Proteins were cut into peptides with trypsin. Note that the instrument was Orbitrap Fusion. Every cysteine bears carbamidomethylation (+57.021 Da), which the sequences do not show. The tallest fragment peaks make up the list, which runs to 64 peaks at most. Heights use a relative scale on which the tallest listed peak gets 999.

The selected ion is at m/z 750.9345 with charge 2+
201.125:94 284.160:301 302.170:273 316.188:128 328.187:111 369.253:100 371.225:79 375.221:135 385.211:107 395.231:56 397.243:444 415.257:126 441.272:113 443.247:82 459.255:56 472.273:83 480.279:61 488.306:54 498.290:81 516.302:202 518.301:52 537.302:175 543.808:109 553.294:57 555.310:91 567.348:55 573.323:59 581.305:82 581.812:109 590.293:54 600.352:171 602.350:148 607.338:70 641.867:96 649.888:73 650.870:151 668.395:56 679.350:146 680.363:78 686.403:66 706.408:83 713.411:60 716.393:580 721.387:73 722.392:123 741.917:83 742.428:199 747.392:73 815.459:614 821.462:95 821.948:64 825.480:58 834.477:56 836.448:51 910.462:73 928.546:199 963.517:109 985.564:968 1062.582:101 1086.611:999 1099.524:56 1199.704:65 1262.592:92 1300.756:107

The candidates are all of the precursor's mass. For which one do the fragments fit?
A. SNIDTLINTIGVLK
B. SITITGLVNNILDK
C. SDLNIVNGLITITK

It is B, SITITGLVNNILDK.

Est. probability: 99%
Labelled peaks:
| m/z | ion |
|---|---|
| 1086.611 | y10 |
| 985.564 | y9 |
| 815.459 | y7 |
| 716.393 | y6 |
| 397.243 | b4-H2O |
| 284.160 | b3-H2O |
| 302.170 | b3 |
| 516.302 | b5 |
| 928.546 | y8 |
| 742.428 | precursor-NH3^2 |
| 600.352 | y11^2 |
| 650.870 | y12^2 |
| 602.350 | y5 |
| 375.221 | y3 |
| 316.188 | int(TIT) |
| 415.257 | b4 |
| 543.808 | y10^2 |
| 1300.756 | y12 |
| 641.867 | y12-H2O^2 |
| 201.125 | b2 |
| 555.310 | b6-H2O |
| 498.290 | b5-H2O |
| 686.403 | b7 |
| 1199.704 | y11 |
| 573.323 | b6 |
| 668.395 | b7-H2O |
| 488.306 | y4 |